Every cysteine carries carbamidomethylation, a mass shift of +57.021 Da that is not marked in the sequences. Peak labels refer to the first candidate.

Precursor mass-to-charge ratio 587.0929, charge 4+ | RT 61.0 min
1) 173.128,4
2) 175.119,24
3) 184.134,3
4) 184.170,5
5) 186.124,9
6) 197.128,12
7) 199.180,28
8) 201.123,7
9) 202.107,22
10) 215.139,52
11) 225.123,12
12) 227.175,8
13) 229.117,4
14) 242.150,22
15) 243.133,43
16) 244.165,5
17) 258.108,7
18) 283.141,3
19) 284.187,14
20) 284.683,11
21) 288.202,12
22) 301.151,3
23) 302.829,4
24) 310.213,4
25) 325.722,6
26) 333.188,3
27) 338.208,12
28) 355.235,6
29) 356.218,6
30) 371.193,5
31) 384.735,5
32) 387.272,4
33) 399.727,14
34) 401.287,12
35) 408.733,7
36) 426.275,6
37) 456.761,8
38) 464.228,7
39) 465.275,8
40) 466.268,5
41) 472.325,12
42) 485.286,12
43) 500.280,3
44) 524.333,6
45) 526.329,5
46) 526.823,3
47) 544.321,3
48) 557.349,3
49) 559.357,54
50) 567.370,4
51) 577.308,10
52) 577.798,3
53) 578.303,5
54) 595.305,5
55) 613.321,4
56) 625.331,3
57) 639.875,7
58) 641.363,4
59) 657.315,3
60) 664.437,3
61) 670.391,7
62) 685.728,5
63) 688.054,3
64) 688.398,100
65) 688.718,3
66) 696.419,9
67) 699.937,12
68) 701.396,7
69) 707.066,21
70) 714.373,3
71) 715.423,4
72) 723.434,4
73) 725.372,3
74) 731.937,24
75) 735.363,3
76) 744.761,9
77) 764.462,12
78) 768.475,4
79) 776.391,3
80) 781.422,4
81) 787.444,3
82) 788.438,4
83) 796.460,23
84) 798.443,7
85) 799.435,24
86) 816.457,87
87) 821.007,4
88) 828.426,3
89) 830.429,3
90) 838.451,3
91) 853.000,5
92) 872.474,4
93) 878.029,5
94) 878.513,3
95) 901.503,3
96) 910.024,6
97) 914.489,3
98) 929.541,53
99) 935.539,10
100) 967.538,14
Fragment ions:
| m/z | ion |
|---|---|
| 175.12 | y1+ |
| 199.18 | a2+ |
| 227.18 | b2+ |
| 387.27 | y3+ |
| 524.33 | y4+ |
| 639.88 | y10++ |
| 641.36 | b6+ |
| 688.05 | y17+++ |
| 696.42 | y11++ |
| 699.94 | y12-CH4SO++ |
| 707.07 | y18+++ |
| 731.94 | y12++ |
| 744.76 | y19+++ |
| 764.46 | y13-CH4SO++ |
| 796.46 | y13++ |
| 821.01 | y14-CH4SO++ |
| 853.00 | y14++ |
| 878.03 | y15-CH4SO++ |
| 901.50 | y15-NH3++ |
| 910.02 | y15++ |
| 935.54 | y16-CH4SO++ |
| 967.54 | y16++ |
Peptide call: IIGKDNLEALQRPM[Oxidation]LLHLVR
P(correct): 99%
Modifications: oxidation on M14 | Elemental formula: C104H181N31O28S | Theoretical neutral mass: 2344.3413 Da | Protein: Microsomal triglyceride transfer protein large subunit (Mttp, O08601) | Neutral mass: 2344.342 Da

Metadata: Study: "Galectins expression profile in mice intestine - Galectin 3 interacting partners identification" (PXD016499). The sample was sourced from Mus musculus. Sample conditions: strain: C57BL/6; material: jejunum enterocytes. Digestion enzyme: trypsin. The spectra were recorded with HCD fragmentation.